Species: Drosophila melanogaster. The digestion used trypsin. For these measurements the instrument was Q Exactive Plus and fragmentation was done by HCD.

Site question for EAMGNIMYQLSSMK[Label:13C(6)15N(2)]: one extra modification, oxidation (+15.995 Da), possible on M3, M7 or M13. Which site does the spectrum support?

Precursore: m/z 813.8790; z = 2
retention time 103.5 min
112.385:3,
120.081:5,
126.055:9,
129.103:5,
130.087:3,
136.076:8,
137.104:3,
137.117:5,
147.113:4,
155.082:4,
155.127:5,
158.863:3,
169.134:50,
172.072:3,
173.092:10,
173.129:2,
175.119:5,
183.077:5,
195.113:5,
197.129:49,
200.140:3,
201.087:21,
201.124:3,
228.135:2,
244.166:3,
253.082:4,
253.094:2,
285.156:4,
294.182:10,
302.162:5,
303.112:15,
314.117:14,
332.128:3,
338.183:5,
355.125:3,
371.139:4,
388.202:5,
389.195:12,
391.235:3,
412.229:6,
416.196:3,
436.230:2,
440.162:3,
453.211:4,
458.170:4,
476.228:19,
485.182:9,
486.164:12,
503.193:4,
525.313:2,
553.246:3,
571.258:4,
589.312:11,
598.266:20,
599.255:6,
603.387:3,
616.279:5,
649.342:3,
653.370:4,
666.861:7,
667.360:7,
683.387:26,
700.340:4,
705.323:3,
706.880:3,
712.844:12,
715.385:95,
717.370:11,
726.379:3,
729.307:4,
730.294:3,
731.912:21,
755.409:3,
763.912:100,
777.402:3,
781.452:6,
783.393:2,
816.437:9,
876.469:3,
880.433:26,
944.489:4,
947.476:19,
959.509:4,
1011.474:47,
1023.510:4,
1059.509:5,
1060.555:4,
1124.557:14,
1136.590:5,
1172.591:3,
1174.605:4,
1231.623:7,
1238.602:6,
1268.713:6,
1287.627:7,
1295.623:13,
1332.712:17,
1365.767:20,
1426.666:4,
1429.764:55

Site = M13; peptide = EAMGNIMYQLSSM[Oxidation]K[Label:13C(6)15N(2)]. On the basis of y3 at 389.195, y4 at 476.228 and y7 at 880.433, the site that fits is M13, not M7. It is M13, and not M3, that fits y4 at 476.228, y7 at 880.433 and y8 at 1011.474.

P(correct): 0.99
Peak identities:
ion	m/z
imm Y	136.076
y1-H2O	137.117
y1	155.127
a2	173.092
b2-H2O	183.077
b2	201.087
internal-GNI	285.156
y2	302.162
internal-MGN	303.112
b3-H2O	314.117
b3	332.128
b4-H2O	371.139
y3	389.195
y4-CH4SO	412.229
internal-MGNI	416.196
y4	476.228
b5-H2O	485.182
b5-NH3	486.164
b5	503.193
y5-CH4SO	525.313
y5	589.312
b6-H2O	598.266
b6-NH3	599.255
b6	616.279
y6-CH4SO	653.370
y6-NH3	700.340
y12-NH3^2	705.323
y6	717.370
b7-H2O	729.307
b7-NH3	730.294
y7-CH4SO	816.437
y7	880.433
y8-CH4SO	947.476
y8	1011.474
y9-CH4SO	1060.555
y9	1124.557
y10-CH4SO	1174.605
y11-CH4SO	1231.623
y10	1238.602
y11	1295.623
y12	1426.666